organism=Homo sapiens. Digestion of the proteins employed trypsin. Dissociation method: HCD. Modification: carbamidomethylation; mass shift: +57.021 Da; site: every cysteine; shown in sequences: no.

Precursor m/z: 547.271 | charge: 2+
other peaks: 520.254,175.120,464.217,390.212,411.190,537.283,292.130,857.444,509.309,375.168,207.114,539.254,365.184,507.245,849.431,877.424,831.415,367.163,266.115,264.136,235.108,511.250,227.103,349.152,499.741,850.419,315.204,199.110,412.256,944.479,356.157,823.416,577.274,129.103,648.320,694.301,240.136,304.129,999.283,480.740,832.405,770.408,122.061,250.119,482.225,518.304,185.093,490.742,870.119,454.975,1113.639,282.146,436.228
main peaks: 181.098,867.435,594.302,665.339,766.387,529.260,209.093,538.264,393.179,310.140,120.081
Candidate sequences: {"[Acetyl]-SPTTAGFSQR": "firm"}
Cleavages seen: 7 of 9
Protein match: C-Jun-amino-terminal kinase-interacting protein 3 (MAPK8IP3, Q9UPT6)
Ion assignments:
F immonium 120.081
y1 175.120
a2 199.110
internal-FS-CO 207.114
b2-H2O 209.093
b2 227.103
internal-FS 235.108
internal-GFS 292.130
b3-H2O 310.140
y3 390.212
b4-H2O 411.190
b5-H2O 482.225
y4-NH3 520.254
y4 537.283
precursor-H2O++ 538.264
b6-H2O 539.254
y5-NH3 577.274
y5 594.302
y6 665.339
y7 766.387
y8-H2O 849.431
y8 867.435